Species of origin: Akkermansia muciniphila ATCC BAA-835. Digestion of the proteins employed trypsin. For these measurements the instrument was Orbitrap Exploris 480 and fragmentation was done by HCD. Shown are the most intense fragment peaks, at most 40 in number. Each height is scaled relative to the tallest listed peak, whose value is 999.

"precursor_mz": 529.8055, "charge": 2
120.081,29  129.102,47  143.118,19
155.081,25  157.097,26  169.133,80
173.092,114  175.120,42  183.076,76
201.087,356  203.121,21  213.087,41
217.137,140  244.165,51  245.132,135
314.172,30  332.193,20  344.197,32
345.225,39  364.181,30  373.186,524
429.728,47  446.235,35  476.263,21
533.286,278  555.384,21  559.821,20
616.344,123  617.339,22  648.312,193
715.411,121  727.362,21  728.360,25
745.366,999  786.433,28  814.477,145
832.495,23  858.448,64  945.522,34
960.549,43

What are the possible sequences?
IMVVGLNGAGK
Confidence in the match: 99%

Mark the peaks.
ion	m/z
y4	332.193
y5	446.235
y7	616.344
y8	715.411
y9	814.477
y10	945.522
b2	245.132
b3	344.197
y1-H2O	129.102
a2	217.137
Likely also present: EALPDGMGIR, 2+, precursor 529.77. Ions: y1 175.120, b2 201.087, b3 314.172, y3 345.225, y4 476.263, y5 533.286, y6 648.312, y7 745.366, y8 858.448